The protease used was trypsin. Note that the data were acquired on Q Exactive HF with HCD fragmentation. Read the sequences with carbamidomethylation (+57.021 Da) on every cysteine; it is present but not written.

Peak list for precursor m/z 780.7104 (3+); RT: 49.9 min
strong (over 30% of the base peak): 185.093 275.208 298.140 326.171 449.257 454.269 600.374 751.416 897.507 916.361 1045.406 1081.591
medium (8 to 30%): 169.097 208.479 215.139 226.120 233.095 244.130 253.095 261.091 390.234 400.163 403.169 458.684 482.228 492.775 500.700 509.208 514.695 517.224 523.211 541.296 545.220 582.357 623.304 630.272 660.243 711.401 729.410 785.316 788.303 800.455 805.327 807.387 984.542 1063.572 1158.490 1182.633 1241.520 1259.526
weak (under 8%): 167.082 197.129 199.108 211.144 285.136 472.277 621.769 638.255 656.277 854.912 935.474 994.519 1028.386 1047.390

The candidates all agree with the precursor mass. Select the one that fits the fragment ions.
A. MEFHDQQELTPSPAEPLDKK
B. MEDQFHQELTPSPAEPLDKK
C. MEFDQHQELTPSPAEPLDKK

MEFHDQQELTPSPAEPLDKK, listed as A.

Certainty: 0.99
Fragment assignments: int(PS-18) (167.082), int(PA) (169.097), int(PS) (185.093), int(LT-18) (197.129), int(TP) (199.108), int(PL) (211.144), int(LT) (215.139), a2 (233.095), int(DK) (244.130), int(HD) (253.095), b2 (261.091), y2 (275.208), int(FH) (285.136), int(PAE) (298.140), int(PLD) (326.171), y3 (390.234), int(FHD) (400.163), y8(2+) (449.257), int(PLDK) (454.269), b7(2+) (458.684), int(PSPAE) (482.228), y9(2+) (492.775), int(HDQQ) (509.208), b8-17(2+) (514.695), a4 (517.224), b8(2+) (523.211), y10(2+) (541.296), b4 (545.220), y5-18 (582.357), y5 (600.374), b10-17(2+) (621.769), int(PAEPLD) (623.304), b10(2+) (630.272), b5 (660.243), y6-18 (711.401), y6 (729.410), b6 (788.303), y7 (800.455), y8 (897.507), b7 (916.361), y9 (984.542), b8-17 (1028.386), b8 (1045.406), y10-18 (1063.572), y10 (1081.591), b9 (1158.490), y11 (1182.633), b10-18 (1241.520), b10 (1259.526)